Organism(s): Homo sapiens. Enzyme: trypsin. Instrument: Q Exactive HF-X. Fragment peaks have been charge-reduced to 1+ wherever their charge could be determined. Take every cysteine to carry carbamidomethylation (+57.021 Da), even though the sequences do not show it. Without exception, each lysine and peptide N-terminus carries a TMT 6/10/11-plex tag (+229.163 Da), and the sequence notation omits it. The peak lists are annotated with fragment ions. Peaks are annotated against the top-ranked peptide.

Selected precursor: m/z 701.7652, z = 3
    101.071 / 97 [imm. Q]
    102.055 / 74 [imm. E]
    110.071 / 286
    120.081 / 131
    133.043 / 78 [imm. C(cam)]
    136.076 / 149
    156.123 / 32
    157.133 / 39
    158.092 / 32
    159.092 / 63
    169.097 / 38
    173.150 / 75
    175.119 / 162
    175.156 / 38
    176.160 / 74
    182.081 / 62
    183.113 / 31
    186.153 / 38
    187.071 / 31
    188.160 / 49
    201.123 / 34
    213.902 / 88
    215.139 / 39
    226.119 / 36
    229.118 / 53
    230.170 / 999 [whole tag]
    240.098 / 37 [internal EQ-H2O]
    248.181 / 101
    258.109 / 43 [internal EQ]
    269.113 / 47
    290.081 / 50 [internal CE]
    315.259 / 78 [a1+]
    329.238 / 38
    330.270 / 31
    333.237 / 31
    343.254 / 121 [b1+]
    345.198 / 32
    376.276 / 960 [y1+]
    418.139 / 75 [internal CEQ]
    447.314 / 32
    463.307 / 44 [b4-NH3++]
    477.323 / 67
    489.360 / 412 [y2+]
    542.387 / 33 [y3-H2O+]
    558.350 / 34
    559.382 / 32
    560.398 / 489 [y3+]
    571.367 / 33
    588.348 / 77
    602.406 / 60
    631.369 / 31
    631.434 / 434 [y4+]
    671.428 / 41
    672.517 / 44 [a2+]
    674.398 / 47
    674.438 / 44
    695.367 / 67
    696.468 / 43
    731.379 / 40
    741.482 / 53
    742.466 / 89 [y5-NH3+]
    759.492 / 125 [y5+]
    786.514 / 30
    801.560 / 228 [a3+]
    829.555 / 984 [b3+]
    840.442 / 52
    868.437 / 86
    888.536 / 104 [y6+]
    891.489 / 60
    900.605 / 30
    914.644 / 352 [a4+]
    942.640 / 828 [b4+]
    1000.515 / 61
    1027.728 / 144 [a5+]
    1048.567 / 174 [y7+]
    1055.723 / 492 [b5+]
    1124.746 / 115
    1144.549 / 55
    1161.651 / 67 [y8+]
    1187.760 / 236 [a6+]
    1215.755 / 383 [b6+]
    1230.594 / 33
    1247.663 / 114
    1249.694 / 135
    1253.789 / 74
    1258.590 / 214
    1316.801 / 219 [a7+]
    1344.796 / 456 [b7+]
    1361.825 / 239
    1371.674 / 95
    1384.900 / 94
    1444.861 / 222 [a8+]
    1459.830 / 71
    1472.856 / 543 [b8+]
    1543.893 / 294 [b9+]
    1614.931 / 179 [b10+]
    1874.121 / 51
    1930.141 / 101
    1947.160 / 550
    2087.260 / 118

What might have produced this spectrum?
* LKEIICEQAAIK [very high, 99%]

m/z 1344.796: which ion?
The peak at m/z 1344.796 comes from b7+, that is, the first 7 residues (LKEIICE), charge 1+.

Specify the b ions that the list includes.
b1, b3, b4, b5, b6, b7, b8, b9 and b10.

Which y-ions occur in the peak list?
y1, y2, y3, y4, y5, y6, y7 and y8.

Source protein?
Exocyst complex component 4 (EXOC4, Q96A65), residues 952 to 963.